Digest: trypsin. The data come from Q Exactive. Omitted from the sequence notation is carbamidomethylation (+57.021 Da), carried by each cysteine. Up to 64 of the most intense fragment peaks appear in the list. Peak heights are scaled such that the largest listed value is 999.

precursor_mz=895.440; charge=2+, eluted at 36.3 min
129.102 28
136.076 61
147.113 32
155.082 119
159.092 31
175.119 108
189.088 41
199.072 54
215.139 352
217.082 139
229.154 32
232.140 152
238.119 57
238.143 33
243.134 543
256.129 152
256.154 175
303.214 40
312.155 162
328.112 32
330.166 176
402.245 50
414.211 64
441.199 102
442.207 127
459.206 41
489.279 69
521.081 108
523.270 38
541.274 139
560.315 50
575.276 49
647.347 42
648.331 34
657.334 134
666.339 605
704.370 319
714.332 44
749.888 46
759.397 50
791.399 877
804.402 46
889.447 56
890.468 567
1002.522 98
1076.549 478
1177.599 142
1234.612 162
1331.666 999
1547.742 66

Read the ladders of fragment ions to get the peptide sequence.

The neutral mass of the precursor (m/z 895.440, 2+) is 1788.865 Da.

From the C-terminus, the y series, with water plus one proton (19.018) as its origin:
y1 175.119: +156.101 = R
y2 232.140: +57.021 = G
y4 402.245: +170.105 = a gap, perhaps A + V, or G + L/I
y5 489.279: +87.034 = S
y6 560.315: +71.036 = A
y7 647.347: +87.032 = S
y8 704.370: +57.023 = G
y9 791.399: +87.029 = S
y10 890.468: +99.069 = V
y11 1076.549: +186.081 = W
y12 1177.599: +101.050 = T
y13 1234.612: +57.013 = G
y14 1331.666: +97.054 = P
y16 1547.742: +216.076 = a gap, perhaps D + T, or E + S
What is left from the last y ion to MH+: 242.13 = a gap, perhaps E + L/I, or K + N

Beginning at a proton (1.007), read the b ions from the N-terminus:
b2 243.134: +242.127 = a gap, perhaps E + L/I, or K + N
b3 330.166: +87.032 = S
b4 459.206: +129.040 = E
b 714.332: +255.126 = an unassigned stretch

Putting the steps together: [gap 242.127]SEPGTWVSGSAS[gap 170.105]GR. This is not a full sequence.

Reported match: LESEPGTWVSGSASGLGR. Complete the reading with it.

- LE: calculated 242.127, observed 242.127
- GL: calculated 170.106, observed 170.105
Whole peptide: calculated 1788.864 Da, measured 1788.865.

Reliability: 99%
Interpreted peaks: 155.082 int(PG), 159.092 imm(W), 175.119 y1, 189.088 int(ES-CO), 199.072 int(ES-H2O), 215.139 a2, 217.082 int(ES), 232.140 y2, 238.119 int(PGT-H2O), 243.134 b2, 256.129 int(PGT), 312.155 b3-H2O, 330.166 b3, 402.245 y4, 441.199 b4-H2O, 442.207 int(PGTW), 459.206 b4, 489.279 y5, 541.274 int(PGTWV), 560.315 y6, 647.347 y7, 657.334 y14-H2O 2+, 666.339 y14 2+, 704.370 y8, 714.332 b7, 791.399 y9, 890.468 y10, 1076.549 y11, 1177.599 y12, 1234.612 y13, 1331.666 y14, 1547.742 y16